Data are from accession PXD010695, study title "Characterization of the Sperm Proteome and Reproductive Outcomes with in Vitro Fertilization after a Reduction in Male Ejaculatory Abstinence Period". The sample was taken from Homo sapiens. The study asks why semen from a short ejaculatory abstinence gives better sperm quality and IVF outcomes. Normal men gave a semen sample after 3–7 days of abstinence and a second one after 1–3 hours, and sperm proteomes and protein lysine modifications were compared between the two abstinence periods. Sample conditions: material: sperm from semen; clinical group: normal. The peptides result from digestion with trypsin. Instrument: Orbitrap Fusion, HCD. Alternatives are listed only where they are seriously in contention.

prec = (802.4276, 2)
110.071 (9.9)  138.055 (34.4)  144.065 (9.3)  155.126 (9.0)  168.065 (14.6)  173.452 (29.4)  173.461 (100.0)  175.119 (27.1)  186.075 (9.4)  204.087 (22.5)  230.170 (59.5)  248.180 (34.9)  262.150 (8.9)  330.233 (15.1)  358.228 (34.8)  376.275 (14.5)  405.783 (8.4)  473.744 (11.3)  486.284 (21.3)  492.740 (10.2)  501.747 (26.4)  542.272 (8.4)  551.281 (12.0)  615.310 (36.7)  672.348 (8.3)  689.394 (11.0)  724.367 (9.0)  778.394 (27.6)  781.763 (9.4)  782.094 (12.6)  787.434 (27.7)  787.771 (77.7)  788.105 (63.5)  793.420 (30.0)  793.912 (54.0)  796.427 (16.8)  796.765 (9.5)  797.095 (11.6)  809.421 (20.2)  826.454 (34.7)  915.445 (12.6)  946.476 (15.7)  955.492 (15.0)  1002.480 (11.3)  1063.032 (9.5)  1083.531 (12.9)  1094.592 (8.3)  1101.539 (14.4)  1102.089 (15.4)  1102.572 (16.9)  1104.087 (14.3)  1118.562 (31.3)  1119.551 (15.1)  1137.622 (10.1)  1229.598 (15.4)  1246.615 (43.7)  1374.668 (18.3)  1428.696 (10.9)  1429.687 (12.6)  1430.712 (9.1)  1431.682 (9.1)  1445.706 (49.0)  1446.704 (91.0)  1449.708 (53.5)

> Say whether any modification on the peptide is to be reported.
Yes - a TMT 6/10/11-plex tag on the N-terminus.

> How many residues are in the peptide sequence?
Its length is 11 residues.

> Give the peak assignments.
y1 +R = 175.119, y2 +S = 262.150, y6 = 689.394, y7 +H = 826.454, y8 +E = 955.492, y9 +Y = 1118.562, y10 +Q = 1246.615, b1 +(tmt)-Q = 358.228, b2 +Q = 486.284, b4 +YE = 778.394, b5 +H = 915.445, b6 +S = 1002.480, b6^2+ = 501.747, b7 +V = 1101.539, b7^2+ = 551.281, b8 +Q = 1229.598, b8^2+ = 615.310, y7-NH3 = 809.421, b6-H2O^2+ = 492.740, b7-H2O = 1083.531, b7-H2O^2+ = 542.272, a1 = 330.233, parent-H2O^2+ = 793.420, parent-NH3^2+ = 793.912, imm. H = 110.071, intact tag = 230.170

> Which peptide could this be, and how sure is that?
(tmt)-QQYEHSVQISR
Confidence: 99%

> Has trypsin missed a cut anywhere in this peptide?
Missed sites: 0.

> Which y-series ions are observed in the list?
y1, y2, y6, y7, y8, y9 and y10.

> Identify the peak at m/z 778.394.
The peak at m/z 778.394 is the ion b4, which here means the first 4 residues (QQYE), charge 1+.

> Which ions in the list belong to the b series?
b1, b2, b4, b5, b6, b7 and b8.